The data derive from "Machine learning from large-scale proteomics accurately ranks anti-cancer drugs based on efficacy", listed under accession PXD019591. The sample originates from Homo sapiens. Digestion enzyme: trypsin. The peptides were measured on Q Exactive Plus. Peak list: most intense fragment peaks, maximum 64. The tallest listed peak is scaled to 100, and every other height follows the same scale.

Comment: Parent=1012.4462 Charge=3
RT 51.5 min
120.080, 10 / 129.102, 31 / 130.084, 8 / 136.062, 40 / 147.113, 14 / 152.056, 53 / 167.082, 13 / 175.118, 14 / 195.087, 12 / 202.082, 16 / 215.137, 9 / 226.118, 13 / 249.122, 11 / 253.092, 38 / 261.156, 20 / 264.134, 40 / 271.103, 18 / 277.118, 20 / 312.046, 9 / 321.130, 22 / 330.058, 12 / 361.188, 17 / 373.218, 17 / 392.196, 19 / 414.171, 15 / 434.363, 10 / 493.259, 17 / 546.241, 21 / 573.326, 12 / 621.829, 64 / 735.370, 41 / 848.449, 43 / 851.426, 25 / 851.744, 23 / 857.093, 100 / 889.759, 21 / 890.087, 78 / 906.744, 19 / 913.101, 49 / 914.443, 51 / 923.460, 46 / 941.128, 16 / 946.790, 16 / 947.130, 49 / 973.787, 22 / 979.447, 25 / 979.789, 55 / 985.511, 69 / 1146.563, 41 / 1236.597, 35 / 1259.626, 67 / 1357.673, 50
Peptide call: NSS[Phospho]PPPS[Phospho]PNKNNNAVDSGIHLTIEMNK
Probability: 0.85
Lower-ranked matches: anything else (0.15)
Molecular formula: C120H197N37O49P2S
Precursor error: -2.9 ppm
Explained intensity: 32%
Backbone bonds with an ion: 10 of 26
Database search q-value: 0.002
Neutral mass: 3034.317 Da
What each peak is: 147.11 [y1], 261.16 [y2], 392.20 [y3], 735.37 [y6], 848.45 [y7], 985.51 [y8], 493.26 [y8²⁺], 621.83 [y11²⁺], 1357.67 [y12], 889.76 [y24³⁺], 202.08 [b2], 129.10 [y1-H2O], 130.08 [y1-NH3], 271.10 [b3-H3PO4], 979.79 [parent-H3PO4³⁺], 414.17 [internal NNNA]